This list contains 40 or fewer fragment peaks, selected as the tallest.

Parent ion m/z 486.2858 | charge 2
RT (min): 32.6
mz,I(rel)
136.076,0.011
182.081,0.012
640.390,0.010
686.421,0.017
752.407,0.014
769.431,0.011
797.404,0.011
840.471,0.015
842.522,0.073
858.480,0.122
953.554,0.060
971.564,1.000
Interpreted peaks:
686.421 → y6
842.522 → y7
640.390 → b5
769.431 → b6
840.471 → b7
752.407 → b6-NH3
971.564 → p
Hits: {"ERVVREAL": 0.85}
Modifications: none
Error: +1.1 ppm
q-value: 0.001
Protein's organism: Homo sapiens
Neutral mass: 970.557 Da
Order taken from the database: V3-R5

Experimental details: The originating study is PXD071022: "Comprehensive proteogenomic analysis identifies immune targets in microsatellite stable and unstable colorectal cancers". In terms of species, the sample is from Homo sapiens. The sample: material: primary tumor tissue (colon); clinical group: colorectal adenocarcinoma; extract: HLA class I peptides (W6/32 immunoprecipitation). Undigested sample; no protease applied. Instrument for these spectra: Orbitrap Ascend.